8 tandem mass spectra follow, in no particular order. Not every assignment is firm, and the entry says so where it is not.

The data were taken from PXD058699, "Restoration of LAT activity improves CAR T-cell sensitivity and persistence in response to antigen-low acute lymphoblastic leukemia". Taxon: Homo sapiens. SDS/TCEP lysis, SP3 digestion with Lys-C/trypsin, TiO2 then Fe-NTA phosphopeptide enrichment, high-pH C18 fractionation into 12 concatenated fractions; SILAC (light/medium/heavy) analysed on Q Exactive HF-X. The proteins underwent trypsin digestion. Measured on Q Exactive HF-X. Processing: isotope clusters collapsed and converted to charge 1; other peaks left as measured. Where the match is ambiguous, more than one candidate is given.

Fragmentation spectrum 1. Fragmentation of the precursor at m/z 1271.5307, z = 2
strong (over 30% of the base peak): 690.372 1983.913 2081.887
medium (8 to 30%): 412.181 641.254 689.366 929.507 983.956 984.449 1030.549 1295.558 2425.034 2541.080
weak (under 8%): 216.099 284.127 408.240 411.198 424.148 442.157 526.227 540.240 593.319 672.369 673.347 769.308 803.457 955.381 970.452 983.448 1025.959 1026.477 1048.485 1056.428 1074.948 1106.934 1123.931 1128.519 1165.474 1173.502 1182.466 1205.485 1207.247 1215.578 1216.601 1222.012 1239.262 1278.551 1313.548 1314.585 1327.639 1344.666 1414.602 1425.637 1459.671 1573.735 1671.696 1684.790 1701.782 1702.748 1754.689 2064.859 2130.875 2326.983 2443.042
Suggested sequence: EDSQPGEQNDQGETGS[Phospho]LPGQQEK[Label:2H(4)] [0.98]
Mods: phosphorylation on S16 and a SILAC label on K23
Precursor mass error: +1.0 ppm
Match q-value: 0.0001
Neutral mass: 2541.047 Da
Annotated peaks: 690.37 [y6], 641.25 [int. PGEQND], 929.51 [y9-H3PO4], 1030.55 [y10-H3PO4], 412.18 [int. QPGE], 1573.74 [y15-H3PO4], 1216.60 [y12-H3PO4], 803.46 [y7], 2064.86 [y19-H2O], 1314.59 [y12], 1128.52 [y10], 442.16 [b4-H2O], 593.32 [y5], 1701.78 [y16-H3PO4], 526.23 [int. PGEQN], 673.35 [y6-NH3], 408.24 [y3], 1754.69 [b17-H3PO4], 1671.70 [y15], 540.24 [int. PGQQE], 1344.67 [y13-H3PO4], 411.20 [int. PGQQ], 672.37 [y6-H2O], 970.45 [y8]

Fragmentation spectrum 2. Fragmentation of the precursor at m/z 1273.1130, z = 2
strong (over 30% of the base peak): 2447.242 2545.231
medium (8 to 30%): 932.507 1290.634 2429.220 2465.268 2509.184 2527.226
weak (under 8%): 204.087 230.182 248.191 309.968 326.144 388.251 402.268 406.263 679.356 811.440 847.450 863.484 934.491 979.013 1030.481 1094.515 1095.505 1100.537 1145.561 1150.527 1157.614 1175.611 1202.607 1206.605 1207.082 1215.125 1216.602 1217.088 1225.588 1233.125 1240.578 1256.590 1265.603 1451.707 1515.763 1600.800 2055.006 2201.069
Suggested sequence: NAASFPLR[Label:13C(6)]S[Phospho]PQPVC[Carbamidomethyl]SPAGSEGTPK[Label:2H(4)] [0.90]
Mods: a heavy SILAC label on R8, phosphorylation on S9, carbamidomethylation on C14 and a SILAC label on K24
Precursor mass error: +1.5 ppm
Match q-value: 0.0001
Neutral mass: 2544.211 Da
Annotated peaks: 2545.23 [precursor], 932.51 [b9-H3PO4], 1290.63 [y13], 248.19 [y2], 847.45 [y9], 1515.76 [y15], 2055.01 [y19], 1451.71 [b13], 1157.61 [b11-H3PO4], 230.18 [y2-H2O], 388.25 [y4-H2O], 979.01 [y19-H3PO4^2+], 1030.48 [b9], 1207.08 [y23-H2O^2+], 934.49 [y10], 863.48 [b8], 1100.54 [b22-H3PO4^2+], 1600.80 [b15-H3PO4], 406.26 [y4], 1094.52 [y11], 326.14 [b4-H2O], 679.36 [y7]

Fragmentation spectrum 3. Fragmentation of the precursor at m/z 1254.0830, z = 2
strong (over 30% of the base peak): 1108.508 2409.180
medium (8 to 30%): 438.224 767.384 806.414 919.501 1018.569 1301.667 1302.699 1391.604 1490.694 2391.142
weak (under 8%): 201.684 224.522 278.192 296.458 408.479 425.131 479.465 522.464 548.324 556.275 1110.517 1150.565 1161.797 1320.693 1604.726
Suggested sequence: LQELNAHIVVS[Phospho]DPEDITDC[Carbamidomethyl]PR[Label:13C(6)] [0.90]
Mods: phosphorylation on S11, carbamidomethylation on C19 and a heavy SILAC label on R21
Precursor mass error: +0.3 ppm
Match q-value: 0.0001
Neutral mass: 2506.151 Da
Annotated peaks: 1108.51 [y9], 1490.69 [y13-H3PO4], 919.50 [b8], 438.22 [y3], 806.41 [b7], 1018.57 [b9], 767.38 [y6], 278.19 [y2]

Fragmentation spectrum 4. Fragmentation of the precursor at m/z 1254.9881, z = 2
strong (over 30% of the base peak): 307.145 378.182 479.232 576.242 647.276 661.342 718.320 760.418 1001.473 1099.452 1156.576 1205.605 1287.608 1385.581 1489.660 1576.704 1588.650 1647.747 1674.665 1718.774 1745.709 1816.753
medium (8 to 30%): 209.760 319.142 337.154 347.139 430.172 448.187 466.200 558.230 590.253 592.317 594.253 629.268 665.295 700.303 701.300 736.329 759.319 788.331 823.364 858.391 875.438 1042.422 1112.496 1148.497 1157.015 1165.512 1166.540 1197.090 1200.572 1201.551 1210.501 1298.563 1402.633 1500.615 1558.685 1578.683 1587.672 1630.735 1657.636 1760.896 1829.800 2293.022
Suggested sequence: GGSYTQAASSDSAQGS[Phospho]DVS[Phospho]LTAC[Carbamidomethyl]K picked at isotope +1 [0.99]
Mods: phosphorylation on S16, phosphorylation on S19 and carbamidomethylation on C23
Neutral mass: 2507.962 Da (M+1 peak)
Annotated peaks: 1674.67 [y16-H3PO4], 479.23 [y4], 1099.45 [y10-H3PO4], 661.34 [y6-H3PO4], 378.18 [y3], 307.15 [y2], 1385.58 [y13-H3PO4], 1745.71 [y17-H3PO4], 718.32 [b8-H2O], 760.42 [y7-H3PO4], 647.28 [b7-H2O], 1816.75 [y18-H3PO4], 576.24 [b6-H2O], 759.32 [y6], 736.33 [b8], 592.32 [y5], 665.30 [b7], 1500.62 [y14-H3PO4], 448.19 [b5-H2O], 1587.67 [y15-H3PO4], 875.44 [y8-H3PO4], 466.20 [b5], 1298.56 [y12-H3PO4], 823.36 [b9], 594.25 [b6], 858.39 [y7], 1042.42 [y9-H3PO4], 1148.50 [y22-H3PO4^2+], 347.14 [b4-H2O]

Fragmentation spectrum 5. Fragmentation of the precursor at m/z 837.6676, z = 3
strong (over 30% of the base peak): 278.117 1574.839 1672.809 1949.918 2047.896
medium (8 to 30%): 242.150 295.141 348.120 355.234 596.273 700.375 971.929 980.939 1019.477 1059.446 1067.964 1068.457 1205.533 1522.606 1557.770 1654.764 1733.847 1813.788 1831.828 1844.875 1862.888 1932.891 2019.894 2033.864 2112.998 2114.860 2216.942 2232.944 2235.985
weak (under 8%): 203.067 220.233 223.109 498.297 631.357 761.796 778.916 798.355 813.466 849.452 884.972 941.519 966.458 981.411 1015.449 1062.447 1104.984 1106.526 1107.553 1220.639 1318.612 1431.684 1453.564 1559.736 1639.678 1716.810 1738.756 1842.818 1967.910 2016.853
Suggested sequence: DSYSEC[Carbamidomethyl]NSNR[Label:13C(6)]DS[Phospho]VLS[Phospho]YTSVR[Label:13C(6)] [0.60]; or DSYSEC[Carbamidomethyl]NS[Phospho]NR[Label:13C(6)]DSVLS[Phospho]YTSVR[Label:13C(6)] [0.20]
Neutral mass: 2509.981 Da
Annotated peaks (first sequence): 2047.90 [y17-H3PO4], 1831.83 [y15-H3PO4], 1557.77 [y13-H3PO4], 700.38 [y6-H3PO4], 348.12 [b3-H2O], 980.94 [y16-H3PO4^2+], 813.47 [y7-H3PO4], 631.36 [y5], 203.07 [b2], 798.36 [y6]

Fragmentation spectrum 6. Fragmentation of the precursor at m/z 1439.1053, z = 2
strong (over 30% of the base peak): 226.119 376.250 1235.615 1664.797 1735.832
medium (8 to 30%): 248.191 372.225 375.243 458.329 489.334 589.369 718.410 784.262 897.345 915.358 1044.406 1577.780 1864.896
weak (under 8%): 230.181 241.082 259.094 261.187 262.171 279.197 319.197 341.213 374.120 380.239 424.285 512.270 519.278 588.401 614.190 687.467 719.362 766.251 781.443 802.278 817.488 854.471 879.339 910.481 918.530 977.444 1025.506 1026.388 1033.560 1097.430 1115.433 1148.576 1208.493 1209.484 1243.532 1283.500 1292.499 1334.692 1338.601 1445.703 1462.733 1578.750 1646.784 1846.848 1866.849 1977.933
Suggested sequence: EEEEDS[Phospho]TIEASDQVSDDTVEMPLPK[Label:2H(4)] [0.75]; or EEEEDST[Phospho]IEASDQVSDDTVEMPLPK[Label:2H(4)] [0.25]
Neutral mass: 2876.196 Da
Annotated peaks (first sequence): 1664.80 [y15], 1735.83 [y16], 1235.62 [y11], 458.33 [y4], 1864.90 [y17], 248.19 [y2], 589.37 [y5], 1577.78 [y14], 915.36 [b8-H3PO4], 718.41 [y6], 1044.41 [b9-H3PO4], 1646.78 [y15-H2O], 1334.69 [y12], 1846.85 [y17-H2O], 614.19 [b5-H2O], 802.28 [b7-H3PO4], 1462.73 [y13], 1148.58 [y10], 241.08 [b2-H2O], 918.53 [y8], 1033.56 [y9], 259.09 [b2], 230.18 [y2-H2O], 374.12 [int. EED], 1115.43 [b10-H3PO4], 1977.93 [y18], 1445.70 [y13-NH3], 817.49 [y7]

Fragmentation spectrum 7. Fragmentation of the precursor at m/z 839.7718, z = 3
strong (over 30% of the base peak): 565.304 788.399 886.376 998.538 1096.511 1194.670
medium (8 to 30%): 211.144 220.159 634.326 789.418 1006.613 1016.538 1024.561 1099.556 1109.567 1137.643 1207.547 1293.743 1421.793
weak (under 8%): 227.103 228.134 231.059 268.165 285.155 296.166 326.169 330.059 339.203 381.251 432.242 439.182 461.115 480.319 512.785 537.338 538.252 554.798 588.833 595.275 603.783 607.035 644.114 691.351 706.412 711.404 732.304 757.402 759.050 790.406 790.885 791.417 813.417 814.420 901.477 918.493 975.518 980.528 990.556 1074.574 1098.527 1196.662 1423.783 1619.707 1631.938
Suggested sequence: SK[Label:2H(4)]PDPEVGPLLGVQPLPGS[Phospho]PTADR[Label:13C(6)] [0.99]
Mods: a SILAC label on K2, phosphorylation on S19 and a heavy SILAC label on R24
Precursor mass error: +0.6 ppm
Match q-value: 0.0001
Neutral mass: 2516.294 Da
Annotated peaks: 886.38 [y8], 998.54 [y10-H3PO4], 1096.51 [y10], 788.40 [y8-H3PO4], 1194.67 [b12], 565.30 [y5], 1293.74 [b13], 1024.56 [b10], 1137.64 [b11], 1207.55 [y11-NH3], 1421.79 [b14], 634.33 [y6-H3PO4], 220.16 [b2], 211.14 [int. PL], 757.40 [b7], 814.42 [b8], 228.13 [int. VQ], 538.25 [int. PDPEV], 901.48 [y9-H3PO4], 1631.94 [b16], 326.17 [int. PEV], 691.35 [y7-H3PO4], 227.10 [int. PE], 439.18 [int. PDPE], 603.78 [y11-H2O^2+], 339.20 [int. QPL], 381.25 [int. GPLL], 285.16 [int. GVQ], 432.24 [b4], 268.17 [int. GPL], 595.28 [int. PDPEVG], 512.79 [b10^2+], 732.30 [y6], 296.17 [y2], 711.40 [b14^2+], 588.83 [b12-H2O^2+], 480.32 [int. PLLGV]

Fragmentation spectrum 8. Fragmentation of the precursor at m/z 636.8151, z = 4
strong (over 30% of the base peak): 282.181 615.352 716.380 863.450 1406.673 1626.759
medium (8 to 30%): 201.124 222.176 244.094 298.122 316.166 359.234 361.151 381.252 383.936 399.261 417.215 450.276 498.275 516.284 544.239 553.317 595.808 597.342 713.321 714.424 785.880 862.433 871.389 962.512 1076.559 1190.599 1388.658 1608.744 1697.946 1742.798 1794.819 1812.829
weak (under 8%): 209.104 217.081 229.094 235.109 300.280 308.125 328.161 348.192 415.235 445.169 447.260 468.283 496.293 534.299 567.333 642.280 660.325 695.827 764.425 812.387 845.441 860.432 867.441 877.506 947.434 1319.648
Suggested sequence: VVTVFSVADGYSENNVFYGHHAK[Label:2H(4)] [0.99]
Mods: a SILAC label on K23
Precursor mass error: -2.7 ppm
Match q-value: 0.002
Neutral mass: 2543.231 Da
Annotated peaks: 863.45 [y7], 1406.67 [y12], 716.38 [y6], 282.18 [b3-H2O], 1626.76 [y14], 615.35 [b6-H2O], 553.32 [y5], 201.12 [int. VT], 1812.83 [y16], 962.51 [y8], 1190.60 [y10], 359.23 [y3], 381.25 [b4-H2O], 871.39 [y15^2+], 1076.56 [y9], 1388.66 [y12-H2O], 1794.82 [y16-H2O], 244.09 [int. EN], 595.81 [y10^2+], 399.26 [b4], 1608.74 [y14-H2O], 222.18 [y2], 714.42 [b7-H2O], 496.29 [y4], 447.26 [int. VTVF], 209.10 [int. HA], 1319.65 [y11], 229.09 [int. NN], 348.19 [int. TVF], 328.16 [int. NNV], 660.33 [y11^2+], 217.08 [int. SE], 235.11 [int. FS], 445.17 [int. SENN], 308.13 [int. GYS], 947.43 [y17-H2O^2+]